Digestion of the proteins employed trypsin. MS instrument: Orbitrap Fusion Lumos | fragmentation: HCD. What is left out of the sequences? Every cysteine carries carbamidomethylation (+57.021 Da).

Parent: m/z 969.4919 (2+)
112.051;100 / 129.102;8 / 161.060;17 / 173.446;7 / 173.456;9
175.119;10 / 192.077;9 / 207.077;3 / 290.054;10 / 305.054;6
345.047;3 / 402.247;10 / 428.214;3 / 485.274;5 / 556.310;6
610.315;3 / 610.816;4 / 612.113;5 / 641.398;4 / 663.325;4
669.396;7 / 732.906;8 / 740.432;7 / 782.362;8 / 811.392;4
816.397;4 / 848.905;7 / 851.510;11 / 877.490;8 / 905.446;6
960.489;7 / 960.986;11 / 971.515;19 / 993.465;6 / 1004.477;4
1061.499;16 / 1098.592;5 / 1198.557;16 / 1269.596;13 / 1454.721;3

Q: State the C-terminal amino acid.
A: It is arginine (R).

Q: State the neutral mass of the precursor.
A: Multiplying (m/z − 1.00728) by 2 gives a neutral mass of 1936.969 Da.

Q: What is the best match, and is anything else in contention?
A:
1. KIGADAIAHGSTGAGNDQVR (very high)

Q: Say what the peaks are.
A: 1198.557 = y12; 1061.499 = y11; 1269.596 = y13; 960.986 = precursor-17^2; 175.119 = y1; 402.247 = y3; 877.490 = b9; 740.432 = b8; 669.396 = b7; 960.489 = precursor-18^2; 848.905 = y18^2; 556.310 = b6; 905.446 = y19^2; 485.274 = b5; 816.397 = y8; 641.398 = a7; 1004.477 = y10; 811.392 = y17-18^2

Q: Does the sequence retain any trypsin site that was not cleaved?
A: Yes; the enzyme missed 1, after K1.

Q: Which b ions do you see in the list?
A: b5, b6, b7, b8 and b9.

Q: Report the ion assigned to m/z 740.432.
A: The peak at m/z 740.432 is the ion b8, which here means the first 8 residues (KIGADAIA), charge 1+.

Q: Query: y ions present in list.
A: y1, y3, y8, y10, y11, y12, y13, y18 and y19.